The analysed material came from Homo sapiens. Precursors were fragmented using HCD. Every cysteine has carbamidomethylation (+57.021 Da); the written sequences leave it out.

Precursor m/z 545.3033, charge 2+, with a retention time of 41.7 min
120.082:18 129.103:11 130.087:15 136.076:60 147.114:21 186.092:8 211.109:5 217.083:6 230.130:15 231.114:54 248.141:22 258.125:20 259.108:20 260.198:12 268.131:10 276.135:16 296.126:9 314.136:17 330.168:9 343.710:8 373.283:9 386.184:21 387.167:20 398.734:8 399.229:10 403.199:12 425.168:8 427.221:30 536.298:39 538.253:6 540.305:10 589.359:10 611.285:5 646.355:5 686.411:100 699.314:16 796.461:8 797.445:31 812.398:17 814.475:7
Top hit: QFQPSELIK
P(correct): 99%
Mods: none
Calculated mass: 1088.5866 Da
Error: +5.0 ppm
Explained intensity: 74%
Protein's organism: Homo sapiens
Order taken from the database: Q1-F2, S5-E6
Peak identities:
147.114 y1
260.198 y2
373.283 y3
589.359 y5
686.411 y6
343.710 y6(2+)
814.475 y7
276.135 b2
129.103 y1-H2O
130.087 y1-NH3
796.461 y7-H2O
797.445 y7-NH3
398.734 y7-H2O(2+)
399.229 y7-NH3(2+)
258.125 b2-H2O
259.108 b2-NH3
386.184 b3-H2O
387.167 b3-NH3
699.314 b6-H2O
812.398 b7-H2O
248.141 a2
536.298 p-H2O(2+)
217.083 internal-SE
296.126 internal-PSE-H2O
314.136 internal-PSE
330.168 internal-SEL
427.221 internal-PSEL
540.305 internal-PSELI
120.082 immonium F